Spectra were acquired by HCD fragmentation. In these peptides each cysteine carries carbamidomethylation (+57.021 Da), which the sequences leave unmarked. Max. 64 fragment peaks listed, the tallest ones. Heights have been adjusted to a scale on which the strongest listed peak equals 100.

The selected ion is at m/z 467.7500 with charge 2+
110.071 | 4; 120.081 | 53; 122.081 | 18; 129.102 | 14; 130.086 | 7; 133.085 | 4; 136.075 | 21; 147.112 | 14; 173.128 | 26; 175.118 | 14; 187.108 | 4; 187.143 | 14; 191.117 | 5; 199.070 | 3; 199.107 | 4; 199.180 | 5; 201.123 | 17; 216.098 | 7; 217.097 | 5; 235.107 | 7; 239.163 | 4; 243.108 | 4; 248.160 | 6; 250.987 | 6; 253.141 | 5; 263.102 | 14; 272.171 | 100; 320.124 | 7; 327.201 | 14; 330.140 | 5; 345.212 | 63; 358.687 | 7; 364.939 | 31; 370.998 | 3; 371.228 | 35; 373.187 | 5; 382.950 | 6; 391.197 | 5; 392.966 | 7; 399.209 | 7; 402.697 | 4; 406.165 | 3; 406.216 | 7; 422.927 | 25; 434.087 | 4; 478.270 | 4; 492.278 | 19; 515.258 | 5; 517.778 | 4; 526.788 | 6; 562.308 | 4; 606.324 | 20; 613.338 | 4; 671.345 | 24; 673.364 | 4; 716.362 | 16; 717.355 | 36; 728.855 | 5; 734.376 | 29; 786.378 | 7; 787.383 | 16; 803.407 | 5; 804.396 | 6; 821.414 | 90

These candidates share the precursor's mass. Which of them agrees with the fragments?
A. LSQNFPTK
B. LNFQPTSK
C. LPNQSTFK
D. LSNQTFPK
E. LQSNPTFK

LSQNFPTK, option A. Counting the matched b and y ions gives 8 for A, 2 for B, 2 for C, 5 for D and 4 for E.

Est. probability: 0.90
Marked peaks: y_7 (821.414), y_3 (345.212), F immonium (120.081), y_6-NH3 (717.355), y_6 (734.376), a_2 (173.128), y_5 (606.324), y_4 (492.278), b_2 (201.123), y_3-H2O (327.201), y_1 (147.112), y_1-H2O (129.102), y_6-H2O²⁺ (358.687), y_1-NH3 (130.086), SQ internal (216.098), y_2 (248.160), y_7-H2O (803.407), SQN internal (330.140), y_7-NH3²⁺ (402.697), PT internal (199.107), QN internal (243.108)